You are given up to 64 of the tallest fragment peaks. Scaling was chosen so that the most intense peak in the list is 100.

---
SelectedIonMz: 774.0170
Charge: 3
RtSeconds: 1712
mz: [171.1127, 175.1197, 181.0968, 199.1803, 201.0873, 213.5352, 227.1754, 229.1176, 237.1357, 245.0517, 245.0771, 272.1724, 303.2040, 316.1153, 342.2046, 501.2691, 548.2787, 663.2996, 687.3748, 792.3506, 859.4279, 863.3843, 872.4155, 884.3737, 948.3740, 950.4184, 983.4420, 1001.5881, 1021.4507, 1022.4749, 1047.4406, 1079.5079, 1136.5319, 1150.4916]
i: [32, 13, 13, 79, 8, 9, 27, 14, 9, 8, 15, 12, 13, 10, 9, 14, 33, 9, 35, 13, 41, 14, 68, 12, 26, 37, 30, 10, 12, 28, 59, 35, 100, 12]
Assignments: 175.1197 y1 | 272.1724 y2 | 687.3748 y6 | 859.4279 y8 | 1022.4749 y9 | 1079.5079 y10 | 1136.5319 y11 | 948.3740 b8 | 1047.4406 b9 | 884.3737 b8-CH4SO | 983.4420 b9-CH4SO | 229.1176 int(EV) | 237.1357 int(VH) | 245.0771 int(DE)
First choice: DGEM[Oxidation]VRDEVHGGYGDTSNIPR
Est. probability: 0.90
Modifications: oxidation on M4
Monoisotopic mass: 2319.0186 Da
Precursor mass error: +4.6 ppm
Explained intensity: 50%
Backbone bonds with an ion: 9 of 20
From protein: Cell division ATP-binding protein FtsE (ftsE, A0A4Y4B7T2)
Location: 213-233
Measured neutral mass: 2319.029 Da
Residues the ladder does not order: D1-E8, G14-D15, T16-I19

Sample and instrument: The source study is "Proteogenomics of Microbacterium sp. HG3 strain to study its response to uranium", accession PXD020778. Species sampled: Microbacterium sp. Recorded for this sample: strain: HG3. Proteolysis was carried out with trypsin. Analysis was carried out on Q Exactive HF.